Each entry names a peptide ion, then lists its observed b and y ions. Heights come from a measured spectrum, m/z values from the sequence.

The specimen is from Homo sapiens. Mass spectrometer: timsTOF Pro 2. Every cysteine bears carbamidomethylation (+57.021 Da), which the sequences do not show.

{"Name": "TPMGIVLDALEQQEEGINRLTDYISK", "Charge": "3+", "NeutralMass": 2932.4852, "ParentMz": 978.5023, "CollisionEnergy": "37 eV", "mz_array": [330.148, 347.229, 387.170, 500.254, 510.292, 599.322, 611.843, 625.319, 640.354, 712.406, 827.433, 897.455, 961.976, 1011.554, 1018.518, 1054.037, 1111.550, 1168.092, 1212.607, 1217.627, 1274.169, 1294.139, 1302.679, 1368.200, 1416.726], "intensity_array": [32, 36, 44, 56, 47, 30, 48, 39, 41, 28, 43, 44, 53, 17, 40, 7, 82, 81, 100, 18, 7, 15, 22, 19, 10], "label": ["b3", "y3", "b4", "b5", "y4", "b6", "y10(2+)", "y5", "y11(2+)", "b7", "b8", "y15(2+)", "y16(2+)", "b10", "y17(2+)", "y18(2+)", "y19(2+)", "y20(2+)", "b22(2+)", "y21(2+)", "y22(2+)", "b23(2+)", "y23(2+)", "y24(2+)", "y25(2+)"]}

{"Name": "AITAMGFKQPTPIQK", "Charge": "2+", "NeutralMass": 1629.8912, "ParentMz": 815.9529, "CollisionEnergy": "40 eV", "mz_array": [357.213, 485.308, 545.275, 586.356, 683.409, 692.344, 811.467, 939.562, 948.497, 1086.631, 1143.652, 1146.598, 1274.693, 1345.730, 1356.734, 1446.777], "intensity_array": [35, 100, 39, 18, 26, 18, 17, 49, 36, 95, 14, 55, 62, 34, 32, 16], "label": ["b4", "y4", "b6", "y5", "y6", "b7", "y7", "y8", "b9", "y9", "y10", "b11", "y11", "y12", "b13", "y13"]}

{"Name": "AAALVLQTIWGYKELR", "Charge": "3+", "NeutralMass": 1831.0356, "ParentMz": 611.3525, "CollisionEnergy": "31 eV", "mz_array": [288.203, 327.203, 417.246, 476.256, 539.355, 583.322, 703.893, 708.404, 708.406, 753.427, 765.425, 845.488, 951.505, 1064.589, 1165.636, 1293.695, 1406.779], "intensity_array": [47, 67, 38, 53, 56, 61, 82, 17, 100, 85, 52, 44, 20, 92, 53, 58, 36], "label": ["y2", "b4", "y3", "y7(2+)", "b6", "y9(2+)", "y11(2+)", "y5", "b13(2+)", "y12(2+)", "y6", "y14(2+)", "y7", "y8", "y9", "y10", "y11"]}

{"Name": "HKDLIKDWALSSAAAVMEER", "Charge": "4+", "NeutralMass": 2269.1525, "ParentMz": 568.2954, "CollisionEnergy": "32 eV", "mz_array": [304.162, 381.188, 433.204, 554.301, 564.245, 607.356, 663.313, 733.394, 734.350, 735.451, 805.387, 963.456], "intensity_array": [41, 14, 13, 30, 44, 32, 49, 75, 29, 100, 59, 29], "label": ["y2", "b3", "y3", "b9(2+)", "y4", "b5", "y5", "b13(2+)", "y6", "b6", "y7", "y9"]}

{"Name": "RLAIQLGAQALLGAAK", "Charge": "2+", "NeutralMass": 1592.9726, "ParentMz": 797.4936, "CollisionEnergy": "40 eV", "mz_array": [218.150, 270.192, 289.187, 341.230, 346.208, 454.314, 459.293, 572.377, 582.372, 643.414, 695.456, 752.478, 823.515, 899.531, 1012.615, 1022.611, 1135.695, 1248.779, 1305.800, 1376.837, 1437.879, 1447.874], "intensity_array": [38, 100, 88, 66, 73, 44, 49, 35, 59, 15, 51, 27, 66, 37, 15, 43, 32, 30, 35, 29, 44, 49], "label": ["y2", "b2", "y3", "b3", "y4", "b4", "y5", "y6", "b5", "y7", "b6", "b7", "b8", "y10", "y11", "b10", "b11", "b12", "b13", "b14", "y15", "b15"]}

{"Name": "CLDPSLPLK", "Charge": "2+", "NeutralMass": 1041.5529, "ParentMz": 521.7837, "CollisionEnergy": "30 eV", "mz_array": [274.122, 357.250, 389.149, 470.334, 557.366, 654.419, 769.445, 882.529], "intensity_array": [62, 87, 97, 100, 16, 33, 32, 57], "label": ["b2", "y3", "b3", "y4", "y5", "y6", "y7", "y8"]}

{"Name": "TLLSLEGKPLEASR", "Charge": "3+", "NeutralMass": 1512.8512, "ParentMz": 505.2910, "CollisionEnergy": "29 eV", "mz_array": [336.687, 400.735, 415.255, 462.231, 493.767, 550.309, 575.315, 593.825, 650.367, 672.367, 714.403, 800.462, 857.484, 986.527, 1099.611, 1186.643], "intensity_array": [83, 38, 52, 11, 51, 12, 57, 78, 32, 100, 87, 24, 40, 13, 12, 49], "label": ["y6(2+)", "y7(2+)", "b4", "y4", "y9(2+)", "y10(2+)", "y5", "y11(2+)", "y12(2+)", "y6", "b7", "y7", "y8", "y9", "y10", "y11"]}

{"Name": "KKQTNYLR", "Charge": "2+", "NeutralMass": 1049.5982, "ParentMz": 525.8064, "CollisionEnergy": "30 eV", "mz_array": [257.197, 385.256, 451.266, 565.309, 666.357, 763.410, 794.416, 922.510], "intensity_array": [43, 13, 12, 26, 33, 28, 100, 72], "label": ["b2", "b3", "y3", "y4", "y5", "b6", "y6", "y7"]}

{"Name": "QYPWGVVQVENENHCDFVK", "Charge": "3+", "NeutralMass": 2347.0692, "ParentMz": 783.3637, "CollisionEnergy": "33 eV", "mz_array": [389.182, 508.277, 581.751, 668.307, 695.806, 731.351, 759.836, 809.370, 858.904, 887.415, 919.409, 980.455, 1028.981, 1162.495, 1186.589, 1291.537, 1518.664, 1617.733], "intensity_array": [21, 52, 29, 60, 10, 25, 12, 56, 56, 96, 24, 79, 100, 24, 42, 10, 22, 10], "label": ["b3", "y4", "y9(2+)", "y5", "y11(2+)", "b6", "y12(2+)", "y13(2+)", "y14(2+)", "y15(2+)", "y7", "y16(2+)", "y17(2+)", "y9", "b10", "y10", "y12", "y13"]}

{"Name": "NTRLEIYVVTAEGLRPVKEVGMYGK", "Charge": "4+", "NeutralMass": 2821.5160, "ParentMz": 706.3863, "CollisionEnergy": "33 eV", "mz_array": [367.198, 445.740, 495.274, 544.809, 555.260, 595.332, 614.326, 654.328, 688.890, 717.400, 727.410, 781.922, 783.371, 817.440, 858.476, 867.964, 890.473, 917.498, 956.536, 967.032, 989.541, 1020.584, 1048.564, 1088.610, 1107.587, 1189.658], "intensity_array": [33, 17, 15, 17, 24, 26, 40, 24, 14, 21, 100, 45, 41, 41, 16, 57, 78, 44, 12, 24, 31, 22, 12, 46, 7, 33], "label": ["y3", "b7(2+)", "b8(2+)", "b9(2+)", "y5", "b10(2+)", "b5", "y6", "y12(2+)", "y13(2+)", "b6", "y14(2+)", "y7", "y15(2+)", "b15(2+)", "y16(2+)", "b7", "y17(2+)", "b17(2+)", "y18(2+)", "b8", "b18(2+)", "y19(2+)", "b9", "y10", "b10"]}

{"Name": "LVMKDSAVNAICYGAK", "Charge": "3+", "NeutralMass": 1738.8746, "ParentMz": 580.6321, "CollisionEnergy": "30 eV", "mz_array": [356.178, 438.235, 472.295, 587.322, 598.265, 711.349, 745.391, 782.387, 844.460, 896.429, 995.498, 1029.540, 1268.594], "intensity_array": [60, 47, 16, 60, 65, 28, 42, 61, 65, 100, 27, 27, 35], "label": ["y6(2+)", "y4", "b4", "b5", "y5", "y6", "b7", "y7", "b8", "y8", "y9", "b10", "y12"]}